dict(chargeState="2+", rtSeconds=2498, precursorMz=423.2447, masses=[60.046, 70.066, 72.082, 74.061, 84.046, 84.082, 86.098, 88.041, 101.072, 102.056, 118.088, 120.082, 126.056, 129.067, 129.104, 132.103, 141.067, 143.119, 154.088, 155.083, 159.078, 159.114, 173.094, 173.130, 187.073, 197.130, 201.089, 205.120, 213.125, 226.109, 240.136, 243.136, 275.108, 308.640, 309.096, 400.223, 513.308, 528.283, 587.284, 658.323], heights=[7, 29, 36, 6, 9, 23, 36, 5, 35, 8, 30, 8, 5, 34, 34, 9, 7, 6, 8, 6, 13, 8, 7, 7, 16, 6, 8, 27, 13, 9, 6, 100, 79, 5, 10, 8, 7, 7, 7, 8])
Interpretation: GAAEKAISV
Posterior probability: 99%
Other candidates: none close
Monoisotopic mass: 844.4654 Da
Precursor error: +11.1 ppm
Intensity explained: 38%
Bonds covered: 4 of 8
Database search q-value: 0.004
Organism: Homo sapiens
Stretches of unproven order: G1-A2, A3-A6
Fragment matches: y1 at 118.088, y2 at 205.120, b2 at 129.067, b6 at 528.283, a2 at 101.072, internal AAEK at 400.223, Imm-S at 60.046, Imm-V at 72.082, Imm-E-H2O at 84.046, Imm-K-NH3 at 84.082, Imm-L/I at 86.098, Imm-E at 102.056

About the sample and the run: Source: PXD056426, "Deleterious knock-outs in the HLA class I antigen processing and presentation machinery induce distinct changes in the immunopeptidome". The sample was obtained from Homo sapiens. The sample: strain: HAP1; material: cultured cells; extract: HLA class I immunopeptides (W6/32 immunoprecipitation). No protease step here; the peptides were measured undigested. Fragmentation: HCD; instrument: Q Exactive HF.